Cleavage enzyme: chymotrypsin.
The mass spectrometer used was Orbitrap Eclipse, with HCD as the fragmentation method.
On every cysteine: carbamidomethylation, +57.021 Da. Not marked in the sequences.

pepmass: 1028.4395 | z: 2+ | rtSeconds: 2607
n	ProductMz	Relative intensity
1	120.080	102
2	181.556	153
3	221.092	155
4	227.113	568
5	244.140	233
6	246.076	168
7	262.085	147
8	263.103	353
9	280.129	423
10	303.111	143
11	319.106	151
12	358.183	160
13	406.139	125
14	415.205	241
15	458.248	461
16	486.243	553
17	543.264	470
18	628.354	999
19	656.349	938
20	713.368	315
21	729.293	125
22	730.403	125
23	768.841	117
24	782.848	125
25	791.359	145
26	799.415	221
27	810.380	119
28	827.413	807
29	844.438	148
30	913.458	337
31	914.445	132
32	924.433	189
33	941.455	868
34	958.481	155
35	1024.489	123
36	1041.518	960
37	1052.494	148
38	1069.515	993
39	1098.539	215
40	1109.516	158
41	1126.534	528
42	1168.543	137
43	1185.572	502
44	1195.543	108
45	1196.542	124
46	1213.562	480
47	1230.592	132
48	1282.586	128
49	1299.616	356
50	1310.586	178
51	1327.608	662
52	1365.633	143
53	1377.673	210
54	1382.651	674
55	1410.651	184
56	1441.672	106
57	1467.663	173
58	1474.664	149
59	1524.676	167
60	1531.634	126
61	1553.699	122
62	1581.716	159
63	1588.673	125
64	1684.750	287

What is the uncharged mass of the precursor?
A neutral mass of 2054.864 Da follows from (m/z − 1.00728) × 2.

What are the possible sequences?
SRGGGAGLGNNQGSNM[Oxidation]GGGMNF
Match confidence: 0.90
Other candidates: SRGGGAGLGNNQGSNMGGGM[Oxidation]NF, probability 0.05

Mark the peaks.
mz,ion
628.354,a(8)
1069.515,b(12)
1041.518,a(12)
656.349,b(8)
941.455,b(11)
827.413,b(10)
1327.608,b(15)
227.113,b(2)-NH3
486.243,b(6)
1126.534,b(13)
1185.572,a(14)
1213.562,b(14)
543.264,b(7)
458.248,a(6)
280.129,y(2)
1299.616,a(15)
263.103,y(2)-NH3
913.458,a(11)
713.368,b(9)
415.205,b(5)
244.140,b(2)
799.415,a(10)
1098.539,a(13)
924.433,b(11)-NH3
1410.651,b(16)-CH4SO
1310.586,b(15)-NH3
1467.663,b(17)-CH4SO
358.183,b(4)
1581.716,b(19)-CH4SO
1109.516,b(13)-NH3
319.106,NM[Oxidation]G internal
1052.494,b(12)-NH3
262.085,NM[Oxidation] internal
303.111,GMN internal
1588.673,b(18)
406.139,GSNM[Oxidation] internal
1196.542,b(14)-NH3
810.380,b(10)-NH3
120.080,imm. F